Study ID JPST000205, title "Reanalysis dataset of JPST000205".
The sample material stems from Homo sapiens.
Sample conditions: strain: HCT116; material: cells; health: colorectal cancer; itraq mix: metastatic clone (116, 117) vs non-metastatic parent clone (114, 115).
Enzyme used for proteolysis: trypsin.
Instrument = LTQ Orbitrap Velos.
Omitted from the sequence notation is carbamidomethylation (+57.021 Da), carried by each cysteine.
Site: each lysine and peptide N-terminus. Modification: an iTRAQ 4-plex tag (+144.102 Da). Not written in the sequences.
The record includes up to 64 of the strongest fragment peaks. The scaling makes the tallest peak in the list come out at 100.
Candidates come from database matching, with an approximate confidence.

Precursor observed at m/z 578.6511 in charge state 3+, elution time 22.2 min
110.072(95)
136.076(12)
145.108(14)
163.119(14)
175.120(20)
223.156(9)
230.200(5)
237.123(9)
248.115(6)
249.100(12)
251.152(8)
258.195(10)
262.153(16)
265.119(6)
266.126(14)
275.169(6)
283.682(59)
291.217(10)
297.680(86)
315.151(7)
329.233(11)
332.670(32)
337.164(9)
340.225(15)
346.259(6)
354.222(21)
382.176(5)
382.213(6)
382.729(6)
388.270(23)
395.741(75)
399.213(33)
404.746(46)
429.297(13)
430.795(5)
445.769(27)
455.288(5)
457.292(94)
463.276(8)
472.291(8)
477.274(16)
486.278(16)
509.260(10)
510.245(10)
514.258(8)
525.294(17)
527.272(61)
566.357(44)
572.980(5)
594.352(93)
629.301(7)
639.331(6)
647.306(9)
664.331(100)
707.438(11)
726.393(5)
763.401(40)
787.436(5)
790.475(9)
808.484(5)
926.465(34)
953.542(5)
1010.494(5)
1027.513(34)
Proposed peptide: LAQHITYVHQHSR (confidence 99%)
Calculated mass: 1732.9243 Da | Mass error: +4.1 ppm | Matched intensity: 82% | Bond coverage: 12 of 12 | Protein: DNA replication licensing factor MCM7 (MCM7, P33993) | Organism: Homo sapiens | Residues the ladder does not order: none
Peak annotations:
Imm-H: 110.072
Imm-Y: 136.076
cleaved tag: 145.108
y1: 175.120
int. HI-CO: 223.156
a1: 230.200
int. TY-CO: 237.123
int. HI: 251.152
b1: 258.195
y2: 262.153
int. TY: 265.119
int. QH: 266.126
b4^2: 297.680
b2: 329.233
y5^2: 332.670
int. AQH: 337.164
b5^2: 354.222
b6-H2O^2: 395.741
y3: 399.213
b6^2: 404.746
a3: 429.297
b3: 457.292
b7-H2O^2: 477.274
b7^2: 486.278
y4-H2O: 509.260
y4-NH3: 510.245
y8^2: 514.258
y4: 527.272
a4: 566.357
precursor-NH3^3: 572.980
b4: 594.352
y10^2: 639.331
y5-NH3: 647.306
y5: 664.331
b5: 707.438
y6: 763.401
b6-H2O: 790.475
b6: 808.484
y7: 926.465
b7-H2O: 953.542
y8-NH3: 1010.494
y8: 1027.513